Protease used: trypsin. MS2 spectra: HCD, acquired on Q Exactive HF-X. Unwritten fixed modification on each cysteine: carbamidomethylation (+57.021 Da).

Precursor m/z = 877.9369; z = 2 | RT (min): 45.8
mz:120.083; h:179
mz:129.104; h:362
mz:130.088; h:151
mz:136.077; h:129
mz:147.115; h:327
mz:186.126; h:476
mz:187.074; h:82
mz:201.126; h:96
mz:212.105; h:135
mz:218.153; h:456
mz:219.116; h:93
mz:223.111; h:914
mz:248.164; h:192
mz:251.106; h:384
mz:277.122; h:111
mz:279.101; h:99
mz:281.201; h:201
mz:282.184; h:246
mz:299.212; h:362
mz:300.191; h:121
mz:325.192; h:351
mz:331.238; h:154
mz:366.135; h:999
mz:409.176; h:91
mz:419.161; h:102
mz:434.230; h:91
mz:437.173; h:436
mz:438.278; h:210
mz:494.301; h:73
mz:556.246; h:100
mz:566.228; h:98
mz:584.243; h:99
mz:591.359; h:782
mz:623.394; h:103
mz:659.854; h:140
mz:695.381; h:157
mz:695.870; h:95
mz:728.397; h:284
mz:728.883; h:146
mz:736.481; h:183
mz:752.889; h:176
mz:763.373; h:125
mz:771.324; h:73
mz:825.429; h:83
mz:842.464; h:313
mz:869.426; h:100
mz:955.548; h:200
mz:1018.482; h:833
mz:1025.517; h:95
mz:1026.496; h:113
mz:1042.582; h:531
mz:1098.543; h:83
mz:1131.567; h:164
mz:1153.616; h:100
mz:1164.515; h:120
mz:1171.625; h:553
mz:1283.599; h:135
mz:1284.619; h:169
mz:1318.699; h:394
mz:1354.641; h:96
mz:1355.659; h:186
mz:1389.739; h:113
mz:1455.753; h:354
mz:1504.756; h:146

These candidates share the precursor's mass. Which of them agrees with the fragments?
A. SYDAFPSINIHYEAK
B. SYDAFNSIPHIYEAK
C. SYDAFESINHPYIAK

Answer: C
How many b and y ions match? 12 for A, 12 for B and 19 for C.

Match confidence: 99%
Marked peaks:
366.135	b3
223.111	a2
591.359	y5
1171.625	y10
1042.582	y9
218.153	y2
437.173	b4
1318.699	y11
251.106	b2
129.104	y1-H2O
147.115	y1
842.464	y7
955.548	y8
120.083	Imm-F
752.889	y13++
331.238	y3
130.088	y1-NH3
1504.756	y13
659.854	y11++
136.077	Imm-Y
1164.515	b10
1389.739	y12
277.122	int. FE
419.161	b4-H2O
869.426	precursor-NH3++
556.246	a5
1153.616	y10-H2O
279.101	int. YD
584.243	b5
566.228	b5-H2O
201.126	y2-NH3
219.116	int. AF
409.176	a4
825.429	y7-NH3
187.074	int. DA
494.301	y4